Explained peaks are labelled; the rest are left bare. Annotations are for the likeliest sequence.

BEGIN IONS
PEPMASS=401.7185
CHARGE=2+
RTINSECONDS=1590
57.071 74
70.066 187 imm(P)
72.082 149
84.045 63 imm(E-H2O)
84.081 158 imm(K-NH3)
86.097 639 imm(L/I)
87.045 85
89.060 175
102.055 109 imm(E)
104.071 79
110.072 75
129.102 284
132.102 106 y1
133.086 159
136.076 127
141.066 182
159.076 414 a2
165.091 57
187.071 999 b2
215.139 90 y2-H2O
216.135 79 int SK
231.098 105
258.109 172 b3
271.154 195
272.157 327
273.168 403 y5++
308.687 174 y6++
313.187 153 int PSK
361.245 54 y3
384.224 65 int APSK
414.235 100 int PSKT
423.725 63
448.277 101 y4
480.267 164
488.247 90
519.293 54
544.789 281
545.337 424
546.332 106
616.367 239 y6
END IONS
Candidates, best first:
- GEAPSKTL (confidence 0.99)
Modifications: none; Formula: C34H59N9O13; Calculated monoisotopic mass: 801.4232 Da; Precursor error: -1.0 ppm; Backbone bonds with an ion: 5 of 7; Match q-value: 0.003; Source protein: PRELI domain-containing protein 1, mitochondrial (PRELID1, Q9Y255); Neutral mass: 801.422 Da; Order taken from the database: G1-E2, K6-T7

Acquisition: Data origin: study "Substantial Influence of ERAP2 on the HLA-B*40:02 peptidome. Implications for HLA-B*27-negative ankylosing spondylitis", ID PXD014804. The sample comes from Homo sapiens. Conditions of this sample: strain: HMy2.C1R transfected with HLA-B*40:02; material: B lymphoblastoid cells; extract: HLA class I-bound peptides (W6/32 immunoaffinity, acid elution). Digestion enzyme: none used. Spectra were recorded on Q Exactive using HCD fragmentation.